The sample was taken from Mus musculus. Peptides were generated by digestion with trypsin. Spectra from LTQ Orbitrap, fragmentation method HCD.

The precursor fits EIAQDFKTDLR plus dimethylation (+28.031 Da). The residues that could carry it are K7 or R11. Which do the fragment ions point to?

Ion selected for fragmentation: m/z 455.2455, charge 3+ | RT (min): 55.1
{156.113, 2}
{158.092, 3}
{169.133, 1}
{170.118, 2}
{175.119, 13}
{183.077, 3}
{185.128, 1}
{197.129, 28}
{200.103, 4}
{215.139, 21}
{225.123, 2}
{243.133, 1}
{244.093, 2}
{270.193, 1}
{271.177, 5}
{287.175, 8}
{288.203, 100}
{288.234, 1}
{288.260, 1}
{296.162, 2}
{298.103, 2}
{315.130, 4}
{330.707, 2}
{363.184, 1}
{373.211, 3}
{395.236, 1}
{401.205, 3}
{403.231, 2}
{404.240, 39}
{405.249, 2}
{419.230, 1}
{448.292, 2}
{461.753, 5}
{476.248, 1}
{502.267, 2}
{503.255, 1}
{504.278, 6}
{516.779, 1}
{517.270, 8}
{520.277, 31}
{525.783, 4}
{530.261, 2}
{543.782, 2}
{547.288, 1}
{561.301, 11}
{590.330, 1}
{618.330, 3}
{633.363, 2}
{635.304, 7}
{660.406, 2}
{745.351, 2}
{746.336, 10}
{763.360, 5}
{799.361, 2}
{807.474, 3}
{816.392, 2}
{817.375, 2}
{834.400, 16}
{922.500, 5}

EIAQDFK[+28.0313]TDLR, with K7 as the site. Modification at K7 explains y1 at 175.119, y2 at 288.203 and y4 at 504.278; modification at R11 does not.

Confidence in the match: 0.90
Annotation:
y2: 288.203
y6²⁺: 404.240
int. DFK[+28.0313]T: 520.277
a2: 215.139
y1: 175.119
y9²⁺: 561.301
y8-NH3²⁺: 517.270
y4: 504.278
y2-NH3: 271.177
y7: 922.500
y7²⁺: 461.753
int. AQ: 200.103
y8²⁺: 525.783
int. AQD: 315.130
int. K[+28.0313]TD: 373.211
y1-NH3: 158.092
y6: 807.474
y5²⁺: 330.707
y5: 660.406
int. FK[+28.0313]T: 405.249
b2-H2O: 225.123
int. QD: 244.093
y3: 403.231
b3-H2O: 296.162
int. IA: 185.128
y8-H2O²⁺: 516.779
b2: 243.133
y6-H2O²⁺: 395.236
int. QDFK[+28.0313]: 547.288
int. DFK[+28.0313]: 419.230
y2-H2O: 270.193